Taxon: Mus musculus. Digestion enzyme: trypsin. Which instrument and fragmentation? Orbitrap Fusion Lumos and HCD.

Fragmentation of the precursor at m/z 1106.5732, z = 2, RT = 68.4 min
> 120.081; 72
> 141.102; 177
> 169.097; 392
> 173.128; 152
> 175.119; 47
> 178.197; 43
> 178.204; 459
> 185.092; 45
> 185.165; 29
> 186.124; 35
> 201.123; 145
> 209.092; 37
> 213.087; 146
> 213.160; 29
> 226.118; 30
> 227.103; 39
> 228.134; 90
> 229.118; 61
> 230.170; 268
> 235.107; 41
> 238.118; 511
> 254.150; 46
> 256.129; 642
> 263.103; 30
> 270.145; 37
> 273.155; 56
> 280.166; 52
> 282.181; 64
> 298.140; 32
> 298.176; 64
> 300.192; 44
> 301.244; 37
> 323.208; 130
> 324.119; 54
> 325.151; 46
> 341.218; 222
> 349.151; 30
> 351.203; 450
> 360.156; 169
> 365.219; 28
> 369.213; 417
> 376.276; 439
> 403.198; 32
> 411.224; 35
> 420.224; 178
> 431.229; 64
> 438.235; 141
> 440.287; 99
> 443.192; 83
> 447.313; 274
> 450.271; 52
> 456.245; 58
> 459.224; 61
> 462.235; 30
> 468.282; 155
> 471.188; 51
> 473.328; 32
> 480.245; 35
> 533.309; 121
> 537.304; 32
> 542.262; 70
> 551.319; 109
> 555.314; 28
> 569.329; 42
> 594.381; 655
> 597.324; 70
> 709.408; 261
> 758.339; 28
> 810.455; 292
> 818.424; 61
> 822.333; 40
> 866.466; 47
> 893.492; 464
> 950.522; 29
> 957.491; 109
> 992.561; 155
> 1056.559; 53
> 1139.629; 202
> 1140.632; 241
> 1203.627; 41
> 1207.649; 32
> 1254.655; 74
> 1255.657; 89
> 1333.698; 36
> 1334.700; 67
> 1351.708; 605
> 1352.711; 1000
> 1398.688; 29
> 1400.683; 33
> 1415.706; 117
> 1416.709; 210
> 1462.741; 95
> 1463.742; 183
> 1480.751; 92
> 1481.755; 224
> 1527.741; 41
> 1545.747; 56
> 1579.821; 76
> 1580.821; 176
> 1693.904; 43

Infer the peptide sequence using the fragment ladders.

For precursor m/z 1106.5732 and charge 2+: neutral mass 2211.132 Da.

We read the y series from the C-terminus, starting from water plus a proton (19.018):
y1 376.276: +357.258 = K(+229.16)
y2 447.313: +71.037 = A
y3 594.381: +147.068 = F
y4 709.408: +115.027 = D
y5 810.455: +101.047 = T
y6 957.491: +147.036 = M(+15.99)
y7 1056.559: +99.068 = V
y8 1203.627: +147.068 = F
y10 1415.706: +212.079 = a gap that fits D + P (order open)
Spacing between the final y ion and MH+: 796.43 = an unassigned stretch

For the b series, read from the N-terminus and start from a proton (1.007):
b2 201.123: +200.116 = a gap that fits L/I + S, or T + V (order open)
b3 298.176: +97.053 = P
b4 369.213: +71.037 = A
b5 456.245: +87.032 = S
b6 569.329: +113.084 = L/I
b? 1255.657: +686.328 = an unassigned stretch

The complement of y 1415.706 lies 228.11 from b 569.329: a gap that fits D + L/I, or E + V, or M + P (order open)

Combined: [gap 200.116]PASL[gap 228.11][gap 212.079]FVM[Oxidation]TDFAK[TMT6plex]. These steps give only the mass of each gap. L = Leu or Ile.

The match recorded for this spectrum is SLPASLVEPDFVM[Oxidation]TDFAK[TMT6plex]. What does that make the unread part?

SL accounts for the 200.116 gap (calc. 200.116).
VE accounts for the 228.11 gap (calc. 228.111).
PD accounts for the 212.079 gap (calc. 212.080).
Whole peptide: calculated 2211.134 Da, measured 2211.132.

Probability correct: 0.99
Ion assignments: 376.276 -> y1 | 447.313 -> y2 | 594.381 -> y3 | 709.408 -> y4 | 810.455 -> y5 | 957.491 -> y6 | 1056.559 -> y7 | 1203.627 -> y8 | 1415.706 -> y10 | 201.123 -> b2 | 298.176 -> b3 | 369.213 -> b4 | 456.245 -> b5 | 569.329 -> b6 | 1255.657 -> b12 | 893.492 -> y6-64 | 992.561 -> y7-64 | 1139.629 -> y8-64 | 1254.655 -> y9-64 | 1351.708 -> y10-64 | 1398.688 -> y10-17 | 1480.751 -> y11-64 | 1579.821 -> y12-64 | 280.166 -> b3-18 | 351.203 -> b4-18 | 438.235 -> b5-18 | 551.319 -> b6-18 | 173.128 -> a2 | 341.218 -> a4 | 238.118 -> internal PAS-18 | 256.129 -> internal PAS | 282.181 -> internal LPA | 300.192 -> internal SLV | 360.156 -> internal PDF | 459.224 -> internal PDFV | 468.282 -> internal PASLV | 597.324 -> internal PASLVE | 120.081 -> imm F | 230.170 -> cleaved tag | 1140.632 -> y8-64 13C | 1352.711 -> y10-64 13C